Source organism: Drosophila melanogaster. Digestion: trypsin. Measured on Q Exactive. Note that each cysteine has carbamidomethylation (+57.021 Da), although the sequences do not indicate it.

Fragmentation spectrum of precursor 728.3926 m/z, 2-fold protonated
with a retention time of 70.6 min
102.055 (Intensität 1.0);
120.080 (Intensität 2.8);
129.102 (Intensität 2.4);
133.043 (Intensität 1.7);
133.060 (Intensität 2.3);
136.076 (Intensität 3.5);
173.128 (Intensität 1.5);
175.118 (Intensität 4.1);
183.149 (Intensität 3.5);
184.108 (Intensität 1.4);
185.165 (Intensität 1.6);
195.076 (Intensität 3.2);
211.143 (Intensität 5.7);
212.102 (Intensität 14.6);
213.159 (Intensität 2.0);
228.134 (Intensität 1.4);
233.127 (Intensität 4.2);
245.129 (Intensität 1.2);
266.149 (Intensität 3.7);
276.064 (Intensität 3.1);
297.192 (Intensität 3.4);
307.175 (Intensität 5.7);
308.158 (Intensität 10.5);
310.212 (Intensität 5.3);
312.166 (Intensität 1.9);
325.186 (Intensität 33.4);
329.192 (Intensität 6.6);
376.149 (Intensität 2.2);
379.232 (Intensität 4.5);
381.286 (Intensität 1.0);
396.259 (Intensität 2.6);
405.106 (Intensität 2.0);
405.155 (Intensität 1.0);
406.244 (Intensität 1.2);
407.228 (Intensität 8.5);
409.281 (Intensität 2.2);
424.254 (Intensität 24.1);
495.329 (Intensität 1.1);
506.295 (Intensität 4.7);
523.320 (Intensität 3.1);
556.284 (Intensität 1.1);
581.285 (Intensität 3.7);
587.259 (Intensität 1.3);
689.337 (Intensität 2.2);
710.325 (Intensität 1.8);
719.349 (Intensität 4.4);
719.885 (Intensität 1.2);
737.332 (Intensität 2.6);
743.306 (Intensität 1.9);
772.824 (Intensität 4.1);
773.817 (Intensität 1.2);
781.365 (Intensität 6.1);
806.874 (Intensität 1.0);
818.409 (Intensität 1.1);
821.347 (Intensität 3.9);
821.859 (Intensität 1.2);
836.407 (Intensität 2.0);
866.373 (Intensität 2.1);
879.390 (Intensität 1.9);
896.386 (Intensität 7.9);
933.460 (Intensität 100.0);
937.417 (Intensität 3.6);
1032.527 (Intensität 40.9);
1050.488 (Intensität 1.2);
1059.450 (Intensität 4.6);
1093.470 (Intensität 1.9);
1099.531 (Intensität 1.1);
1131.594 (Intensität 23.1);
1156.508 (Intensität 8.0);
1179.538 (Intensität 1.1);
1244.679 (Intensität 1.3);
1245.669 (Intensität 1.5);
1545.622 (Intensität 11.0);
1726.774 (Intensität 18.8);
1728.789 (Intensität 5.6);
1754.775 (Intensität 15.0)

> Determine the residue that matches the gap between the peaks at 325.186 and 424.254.
The residue matching the gap of 99.068 is valine (V), residue mass 99.068.

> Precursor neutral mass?
The m/z less the proton mass (1.00728), all multiplied by 2, is 1454.771 Da.

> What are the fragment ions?
175.12: y1, 329.19: y3, 689.34: y6, 836.41: y7, 933.46: y8, 1032.53: y9, 1131.59: y10, 1244.68: y11, 212.10: b2, 325.19: b3, 424.25: b4, 523.32: b5, 312.17: y3-NH3, 195.08: b2-NH3, 307.18: b3-H2O, 308.16: b3-NH3, 406.24: b4-H2O, 407.23: b4-NH3, 506.30: b5-NH3, 184.11: a2, 297.19: a3, 396.26: a4, 495.33: a5, 183.15: int. PL-CO, 185.17: int. LV-CO, 211.14: int. PL, 213.16: int. LV, 245.13: int. PF, 310.21: int. PLV, 405.16: int. PFC, 409.28: int. PLVV, 120.08: immonium F, 133.04: immonium C(cam)

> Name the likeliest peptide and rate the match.
NPLVVPFCTVPGR (0.99)
Likely interfering peptide: DCVRPDCCPIRDPIPYDAECFVR/4 at m/z 728.33, with 276.06: b2, 581.29: y4, 710.33: y5, 781.37: y6, 896.39: y7, 1059.45: y8, 1156.51: y9, 1754.78: b14